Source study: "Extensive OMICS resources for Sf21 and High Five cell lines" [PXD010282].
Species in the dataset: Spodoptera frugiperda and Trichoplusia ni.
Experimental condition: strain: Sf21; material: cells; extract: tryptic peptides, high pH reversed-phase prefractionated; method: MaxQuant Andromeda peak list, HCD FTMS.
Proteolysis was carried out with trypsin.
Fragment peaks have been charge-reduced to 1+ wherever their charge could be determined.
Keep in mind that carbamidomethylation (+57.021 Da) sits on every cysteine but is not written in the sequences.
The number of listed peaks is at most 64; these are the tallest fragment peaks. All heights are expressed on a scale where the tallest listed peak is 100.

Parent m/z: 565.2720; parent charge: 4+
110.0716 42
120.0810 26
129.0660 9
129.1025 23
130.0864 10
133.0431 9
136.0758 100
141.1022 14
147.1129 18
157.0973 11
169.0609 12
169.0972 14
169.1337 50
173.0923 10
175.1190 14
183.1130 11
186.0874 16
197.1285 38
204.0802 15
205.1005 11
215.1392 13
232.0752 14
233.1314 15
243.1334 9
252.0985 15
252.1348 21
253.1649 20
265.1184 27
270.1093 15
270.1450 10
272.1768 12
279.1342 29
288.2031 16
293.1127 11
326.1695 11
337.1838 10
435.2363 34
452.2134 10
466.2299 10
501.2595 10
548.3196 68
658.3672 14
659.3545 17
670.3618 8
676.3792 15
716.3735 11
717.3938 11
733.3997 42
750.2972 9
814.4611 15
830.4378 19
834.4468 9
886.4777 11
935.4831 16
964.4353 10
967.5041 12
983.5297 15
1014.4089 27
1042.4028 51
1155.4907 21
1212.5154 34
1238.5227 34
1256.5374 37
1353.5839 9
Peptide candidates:
#1 YEDCHSLHLTPATGQIRPY, probability 99%
Mods: only the fixed ones
Elemental formula: C99H148N28O31S
Precursor mass error: +0.1 ppm
Backbone bonds with an ion: 11 of 18
Precursor neutral mass: 2257.059 Da
Peak assignments:
110.0716 42 immonium H
120.0810 26 n/a
129.0660 9 n/a
129.1025 23 n/a
130.0864 10 n/a
133.0431 9 immonium C(cam)
136.0758 100 immonium Y
141.1022 14 internal PA-CO
147.1129 18 n/a
157.0973 11 n/a
169.0609 12 n/a
169.0972 14 internal PA
169.1337 50 n/a
173.0923 10 internal AT
175.1190 14 n/a
183.1130 11 n/a
186.0874 16 internal GQ
197.1285 38 internal LT-H2O
204.0802 15 n/a
205.1005 11 n/a
215.1392 13 internal LT
232.0752 14 n/a
233.1314 15 n/a
243.1334 9 n/a
252.0985 15 n/a
252.1348 21 internal TPA-H2O
253.1649 20 n/a
265.1184 27 a2+
270.1093 15 n/a
270.1450 10 internal TPA
272.1768 12 n/a
279.1342 29 y2+
288.2031 16 n/a
293.1127 11 b2+
326.1695 11 n/a
337.1838 10 n/a
435.2363 34 y3+
452.2134 10 n/a
466.2299 10 n/a
501.2595 10 n/a
548.3196 68 y4+
658.3672 14 n/a
659.3545 17 y5-NH3+
670.3618 8 n/a
676.3792 15 y5+
716.3735 11 y6-NH3+
717.3938 11 n/a
733.3997 42 y6+
750.2972 9 n/a
814.4611 15 n/a
830.4378 19 n/a
834.4468 9 y7+
886.4777 11 n/a
935.4831 16 n/a
964.4353 10 n/a
967.5041 12 n/a
983.5297 15 n/a
1014.4089 27 a8+
1042.4028 51 b8+
1155.4907 21 b9+
1212.5154 34 n/a
1238.5227 34 b10-H2O+
1256.5374 37 b10+
1353.5839 9 b11+